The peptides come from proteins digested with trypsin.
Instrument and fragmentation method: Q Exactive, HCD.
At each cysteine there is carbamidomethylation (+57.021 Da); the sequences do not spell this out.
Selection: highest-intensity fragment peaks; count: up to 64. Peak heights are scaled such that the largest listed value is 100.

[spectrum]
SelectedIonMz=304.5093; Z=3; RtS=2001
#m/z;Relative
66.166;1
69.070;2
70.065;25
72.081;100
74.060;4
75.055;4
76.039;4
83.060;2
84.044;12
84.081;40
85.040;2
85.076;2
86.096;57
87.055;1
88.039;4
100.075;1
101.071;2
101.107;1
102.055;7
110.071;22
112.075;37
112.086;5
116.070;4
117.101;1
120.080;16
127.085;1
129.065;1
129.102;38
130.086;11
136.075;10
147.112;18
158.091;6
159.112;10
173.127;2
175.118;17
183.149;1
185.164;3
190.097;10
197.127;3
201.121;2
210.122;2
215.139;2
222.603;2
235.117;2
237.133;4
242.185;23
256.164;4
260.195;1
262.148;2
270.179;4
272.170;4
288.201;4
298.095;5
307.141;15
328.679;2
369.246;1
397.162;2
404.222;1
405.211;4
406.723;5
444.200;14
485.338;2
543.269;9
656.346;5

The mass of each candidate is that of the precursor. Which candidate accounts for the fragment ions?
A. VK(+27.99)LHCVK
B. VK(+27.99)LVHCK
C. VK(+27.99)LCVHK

B, namely VK(+27.99)LVHCK.

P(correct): 0.85
Other contenders: (+27.99)-VKLVHCK - 0.05
Assignments under the best match: imm V (72.081), y1++ (74.060), imm K-NH3 (84.081), imm L/I (86.096), imm K (101.107), imm H (110.071), y1-H2O (129.102), y1-NH3 (130.086), y1 (147.112), y3++ (222.603), int VH (237.133), int K(+27.99)L-CO (242.185), b2 (256.164), int K(+27.99)L (270.179), int HC (298.095), y2 (307.141), y5++ (328.679), b3 (369.246), int VHC (397.162), y6++ (406.723), y3 (444.200), y4 (543.269), y5 (656.346)